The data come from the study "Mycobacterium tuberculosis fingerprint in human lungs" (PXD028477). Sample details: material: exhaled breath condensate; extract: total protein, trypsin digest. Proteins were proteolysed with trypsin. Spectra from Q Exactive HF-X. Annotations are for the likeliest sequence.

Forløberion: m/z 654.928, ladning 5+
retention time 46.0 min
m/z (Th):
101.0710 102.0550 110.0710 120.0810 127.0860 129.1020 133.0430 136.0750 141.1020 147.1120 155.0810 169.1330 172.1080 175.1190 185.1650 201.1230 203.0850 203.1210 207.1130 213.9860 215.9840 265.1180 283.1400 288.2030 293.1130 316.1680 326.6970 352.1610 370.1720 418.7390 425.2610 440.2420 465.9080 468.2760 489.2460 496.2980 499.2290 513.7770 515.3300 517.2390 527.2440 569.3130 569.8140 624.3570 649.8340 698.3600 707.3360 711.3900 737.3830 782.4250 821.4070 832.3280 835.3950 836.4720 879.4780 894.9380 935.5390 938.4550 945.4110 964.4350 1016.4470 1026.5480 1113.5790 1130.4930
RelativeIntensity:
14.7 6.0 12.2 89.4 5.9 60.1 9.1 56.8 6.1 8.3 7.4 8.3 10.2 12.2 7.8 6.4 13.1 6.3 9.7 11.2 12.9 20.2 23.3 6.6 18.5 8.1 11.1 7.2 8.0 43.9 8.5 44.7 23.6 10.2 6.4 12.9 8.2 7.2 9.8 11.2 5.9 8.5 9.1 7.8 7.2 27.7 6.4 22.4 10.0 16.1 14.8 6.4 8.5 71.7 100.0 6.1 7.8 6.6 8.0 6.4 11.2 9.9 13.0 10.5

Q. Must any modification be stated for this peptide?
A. Yes. Modification entry: carbamidomethylation on C6.

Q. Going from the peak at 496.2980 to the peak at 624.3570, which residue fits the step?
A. Between the peaks lies a gap of 128.0590, matching glutamine (Q), for which the residue mass is 128.0586.

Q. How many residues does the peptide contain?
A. It contains 29 residues.

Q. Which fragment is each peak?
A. 175.12 [y1] | 288.20 [y2] | 425.26 [y3] | 496.30 [y4] | 624.36 [y5] | 711.39 [y6] | 782.43 [y7] | 879.48 [y8] | 440.24 [y8 2+] | 1026.55 [y9] | 513.78 [y9 2+] | 1113.58 [y10] | 649.83 [y12 2+] | 698.36 [y13 2+] | 465.91 [y13 3+] | 293.11 [b2] | 832.33 [b6] | 945.41 [b7] | 1016.45 [b8] | 1130.49 [b9] | 821.41 [b14 2+] | 894.94 [b15 2+] | 938.46 [b16 2+] | 265.12 [a2] | 127.09 [internal PG-CO] | 155.08 [internal PG] | 283.14 [internal PGQ] | 316.17 [internal FPA] | 370.17 [internal SPGQ] | 517.24 [internal PGQSF] | 101.07 [Imm-Q] | 102.06 [Imm-E] | 110.07 [Imm-H] | 120.08 [Imm-F] | 133.04 [Imm-C(cam)] | 136.08 [Imm-Y]

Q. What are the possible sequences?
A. YEIEHC(+57.02)LANKVGLNFSPGQSFPASQAHLR
Confidence: 99%

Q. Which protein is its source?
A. Alpha-2-macroglobulin (A2M, Q7SIH1, Bos taurus), residues 558 to 586.